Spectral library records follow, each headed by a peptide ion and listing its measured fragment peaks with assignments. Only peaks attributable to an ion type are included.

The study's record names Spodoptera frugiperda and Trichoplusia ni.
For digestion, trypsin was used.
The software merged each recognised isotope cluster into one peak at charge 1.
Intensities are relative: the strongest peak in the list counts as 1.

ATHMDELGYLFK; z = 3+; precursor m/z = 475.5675
120.081	0.26 immonium F;
129.102	0.17 y1-H2O;
136.076	0.54 immonium Y;
147.113	0.25 y1;
221.091	0.19 internal GY;
294.181	0.71 y2;
310.151	0.21 b3;
334.179	0.27 internal LGY;
407.267	0.53 y3;
556.220	0.71 b5;
570.332	0.16 y4;
627.349	0.93 y5;
685.262	1.00 b6
Match confidence: 0.99

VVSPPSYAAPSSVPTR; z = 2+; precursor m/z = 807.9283
157.097	0.14 internal SP-CO;
175.119	0.03 y1;
185.091	0.03 internal SP;
199.145	0.05 b2;
373.218	0.05 y3;
743.405	0.36 y7;
814.445	0.15 y8;
885.481	0.19 y9;
1048.551	0.11 y10;
1135.561	0.11 y11;
1232.627	0.63 y12;
1329.685	1.00 y13;
1416.725	0.09 y14
Match confidence: 0.99